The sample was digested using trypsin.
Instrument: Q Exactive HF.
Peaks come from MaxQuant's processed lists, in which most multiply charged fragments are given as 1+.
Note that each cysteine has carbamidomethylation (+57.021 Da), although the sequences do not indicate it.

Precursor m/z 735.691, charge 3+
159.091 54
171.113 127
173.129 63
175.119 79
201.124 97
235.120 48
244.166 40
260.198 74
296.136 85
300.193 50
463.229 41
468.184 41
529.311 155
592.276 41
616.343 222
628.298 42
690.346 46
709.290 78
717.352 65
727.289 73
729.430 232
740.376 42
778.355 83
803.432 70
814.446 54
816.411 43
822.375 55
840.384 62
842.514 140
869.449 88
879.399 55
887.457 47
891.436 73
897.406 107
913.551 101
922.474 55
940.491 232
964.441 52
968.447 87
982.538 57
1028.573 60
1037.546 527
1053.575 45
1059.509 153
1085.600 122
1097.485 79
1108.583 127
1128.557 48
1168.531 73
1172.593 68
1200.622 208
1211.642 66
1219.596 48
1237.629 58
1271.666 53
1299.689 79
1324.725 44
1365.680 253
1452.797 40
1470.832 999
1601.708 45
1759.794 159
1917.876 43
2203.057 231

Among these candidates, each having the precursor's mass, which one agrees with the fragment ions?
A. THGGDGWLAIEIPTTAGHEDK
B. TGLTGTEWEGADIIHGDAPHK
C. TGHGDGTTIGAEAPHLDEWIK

Answer: C
b and y ions with a match: 3 for A, 0 for B and 17 for C.

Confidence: 99%
Peak annotations: 159.091 [W immonium], 260.198 [y2], 296.136 [b3], 463.229 [PHLD internal], 468.184 [b5], 592.276 [PHLDE internal], 690.346 [y5], 709.290 [b8-H2O], 778.355 [PHLDEW internal], 803.432 [y6], 822.375 [b9-H2O], 840.384 [b9], 869.449 [y16^2], 879.399 [b10-H2O], 897.406 [b10], 922.474 [y7-H2O], 940.491 [y7], 964.441 [b19-H2O^2], 968.447 [b11], 1037.546 [y8], 1097.485 [b12], 1108.583 [y9], 1168.531 [b13], 1237.629 [y10], 1365.680 [y12], 1759.794 [b18]